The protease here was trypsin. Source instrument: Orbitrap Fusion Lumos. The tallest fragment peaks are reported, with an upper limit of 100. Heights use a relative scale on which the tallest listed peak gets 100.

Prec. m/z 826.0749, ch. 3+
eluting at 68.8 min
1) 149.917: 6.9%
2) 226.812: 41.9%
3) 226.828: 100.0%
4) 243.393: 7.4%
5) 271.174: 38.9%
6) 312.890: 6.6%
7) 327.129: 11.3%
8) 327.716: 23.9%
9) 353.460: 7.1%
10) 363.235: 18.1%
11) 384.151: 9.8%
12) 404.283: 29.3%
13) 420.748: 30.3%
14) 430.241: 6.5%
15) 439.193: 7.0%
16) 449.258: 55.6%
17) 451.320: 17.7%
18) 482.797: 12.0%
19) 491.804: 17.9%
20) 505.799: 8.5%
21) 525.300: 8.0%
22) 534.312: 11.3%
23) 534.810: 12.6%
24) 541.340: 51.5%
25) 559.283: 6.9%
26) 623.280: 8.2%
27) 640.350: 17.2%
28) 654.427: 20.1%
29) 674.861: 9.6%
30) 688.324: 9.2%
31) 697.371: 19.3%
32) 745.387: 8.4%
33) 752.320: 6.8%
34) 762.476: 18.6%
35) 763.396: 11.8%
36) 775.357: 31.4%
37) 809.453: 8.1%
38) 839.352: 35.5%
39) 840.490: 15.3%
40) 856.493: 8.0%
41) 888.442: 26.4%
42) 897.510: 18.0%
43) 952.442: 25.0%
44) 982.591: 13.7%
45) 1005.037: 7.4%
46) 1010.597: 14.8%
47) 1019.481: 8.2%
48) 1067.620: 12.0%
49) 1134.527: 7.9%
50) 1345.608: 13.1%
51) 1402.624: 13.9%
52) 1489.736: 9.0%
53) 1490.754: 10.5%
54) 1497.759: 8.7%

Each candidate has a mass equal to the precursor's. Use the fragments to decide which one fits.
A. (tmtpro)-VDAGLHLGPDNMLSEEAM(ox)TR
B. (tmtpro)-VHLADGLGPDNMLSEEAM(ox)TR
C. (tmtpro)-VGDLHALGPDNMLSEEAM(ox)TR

B ((tmtpro)-VHLADGLGPDNMLSEEAM(ox)TR).

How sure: firm, 99%
Peak assignments:
| m/z | ion |
|---|---|
| 271.174 | b2++ |
| 327.129 | int(PDN) |
| 327.716 | b3++ |
| 363.235 | b4++ |
| 384.151 | int(GPDN) |
| 404.283 | b1+ |
| 420.748 | b5++ |
| 430.241 | y4-CH4SO+ |
| 449.258 | b6++ |
| 505.799 | b7++ |
| 525.300 | b8-H2O++ |
| 534.312 | b8++ |
| 534.810 | b8++ isotope |
| 541.340 | b2+ |
| 559.283 | y5-CH4SO+ |
| 623.280 | y5+ |
| 640.350 | b10++ |
| 654.427 | b3+ |
| 688.324 | y6-CH4SO+ |
| 697.371 | b11++ |
| 752.320 | y6+ |
| 775.357 | y7-CH4SO+ |
| 839.352 | y7+ |
| 840.490 | b5+ |
| 888.442 | y8-CH4SO+ |
| 897.510 | b6+ |
| 952.442 | y8+ |
| 1010.597 | b7+ |
| 1019.481 | y9-CH4SO+ |
| 1067.620 | b8+ |
| 1345.608 | y12-CH4SO+ |
| 1402.624 | y13-CH4SO+ |